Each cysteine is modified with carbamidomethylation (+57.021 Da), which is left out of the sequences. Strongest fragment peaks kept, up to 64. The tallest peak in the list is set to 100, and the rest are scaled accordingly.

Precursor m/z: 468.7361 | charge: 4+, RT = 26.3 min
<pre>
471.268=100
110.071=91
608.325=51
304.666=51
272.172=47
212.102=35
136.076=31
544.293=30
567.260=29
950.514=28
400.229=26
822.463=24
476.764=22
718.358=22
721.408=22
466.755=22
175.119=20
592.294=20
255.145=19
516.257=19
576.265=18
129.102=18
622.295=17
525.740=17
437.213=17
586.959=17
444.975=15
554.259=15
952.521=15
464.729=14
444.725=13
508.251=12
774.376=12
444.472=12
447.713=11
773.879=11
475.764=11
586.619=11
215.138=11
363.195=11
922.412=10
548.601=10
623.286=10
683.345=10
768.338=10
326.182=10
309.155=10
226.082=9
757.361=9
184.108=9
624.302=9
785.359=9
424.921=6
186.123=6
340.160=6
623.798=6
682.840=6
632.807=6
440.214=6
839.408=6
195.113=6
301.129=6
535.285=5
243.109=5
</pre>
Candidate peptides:
- PPNQANYHQTLHAQPR (very high, 99%)
Error: -1.8 ppm | Explained intensity: 82% | Cleavages seen: 15 of 15 | Organism: Homo sapiens
Fragment matches:
471.268,y4
110.071,immonium H
608.325,y5
304.666,y5(2+)
272.172,y2
212.102,internal PN
136.076,immonium Y
544.293,y9(2+)
567.260,b10-18(2+)
950.514,y8
400.229,y3
822.463,y7
718.358,y12(2+)
721.408,y6
466.755,y8-18(2+)
175.119,y1
592.294,y15(3+)
255.145,y2-17
576.265,b10(2+)
622.295,b6
525.740,b9(2+)
437.213,b4
444.975,y15(4+) iso2
444.725,y15(4+) iso1
508.251,b5
774.376,y13-17(2+) iso1
444.472,y15(4+)
773.879,y13-17(2+)
475.764,y8(2+)
215.138,internal TL
363.195,y9(3+)
922.412,b8
768.338,b7-17
309.155,b3
757.361,a7
184.108,internal PN-28
785.359,b7
340.160,internal PNQ
623.798,b11-18(2+)
682.840,y11(2+)
632.807,b11(2+)
839.408,y14(2+)
195.113,b2
301.129,internal YH
535.285,y9-18(2+)
243.109,internal NQ

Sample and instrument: The origin of the sample is Homo sapiens. Method used for fragmentation: HCD.